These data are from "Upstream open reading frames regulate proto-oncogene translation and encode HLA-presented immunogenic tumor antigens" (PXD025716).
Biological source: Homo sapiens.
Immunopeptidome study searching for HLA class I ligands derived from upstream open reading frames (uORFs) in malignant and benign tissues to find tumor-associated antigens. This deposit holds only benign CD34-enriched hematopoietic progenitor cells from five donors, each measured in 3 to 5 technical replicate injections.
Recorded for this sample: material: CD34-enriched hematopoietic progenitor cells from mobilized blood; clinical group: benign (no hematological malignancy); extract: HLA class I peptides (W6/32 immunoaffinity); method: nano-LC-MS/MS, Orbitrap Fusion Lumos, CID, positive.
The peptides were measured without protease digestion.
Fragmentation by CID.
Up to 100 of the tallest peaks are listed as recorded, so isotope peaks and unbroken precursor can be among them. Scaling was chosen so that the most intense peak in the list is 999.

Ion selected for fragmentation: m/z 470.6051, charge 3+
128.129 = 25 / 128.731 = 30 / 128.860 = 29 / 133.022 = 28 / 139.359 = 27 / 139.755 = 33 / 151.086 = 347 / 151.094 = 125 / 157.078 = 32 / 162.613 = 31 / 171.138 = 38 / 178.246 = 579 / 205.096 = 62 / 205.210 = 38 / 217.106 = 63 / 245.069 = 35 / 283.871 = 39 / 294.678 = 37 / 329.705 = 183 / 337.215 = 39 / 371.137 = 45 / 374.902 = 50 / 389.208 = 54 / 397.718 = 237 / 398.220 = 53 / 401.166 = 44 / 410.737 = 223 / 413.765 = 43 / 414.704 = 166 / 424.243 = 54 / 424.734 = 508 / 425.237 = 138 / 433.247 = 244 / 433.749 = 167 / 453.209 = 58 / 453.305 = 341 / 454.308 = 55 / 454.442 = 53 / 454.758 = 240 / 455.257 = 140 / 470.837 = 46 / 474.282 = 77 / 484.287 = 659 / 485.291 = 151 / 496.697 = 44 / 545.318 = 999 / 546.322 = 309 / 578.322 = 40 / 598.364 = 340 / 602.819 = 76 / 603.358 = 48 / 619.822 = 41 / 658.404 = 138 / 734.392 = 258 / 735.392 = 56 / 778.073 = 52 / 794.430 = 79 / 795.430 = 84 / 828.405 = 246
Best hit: RIVDPNGLARLW, probability 0.90
PTMs: none | Molecular formula: C64H104N20O16 | Calculated monoisotopic mass: 1408.7939 Da | Precursor mass error: -0.3 ppm | Intensity explained: 48% | Bond coverage: 5 of 11 | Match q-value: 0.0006 | Protein: Transcription factor ETV6 (ETV6, P41212)
Assignments: 205.096 is y1+, 474.282 is y3+, 545.318 is y4+, 658.404 is y5+, 329.705 is y5++, 484.287 is b4+, 433.247 is b8++, 603.358 is b11++, 734.392 is b7-H2O+, 424.243 is b8-H2O++, 424.734 is b8-NH3++, 425.237 is internal IVDP, 433.749 is b8++ M+1, 485.291 is b4+ M+1, 546.322 is y4+ M+1, 735.392 is b7-H2O+ M+1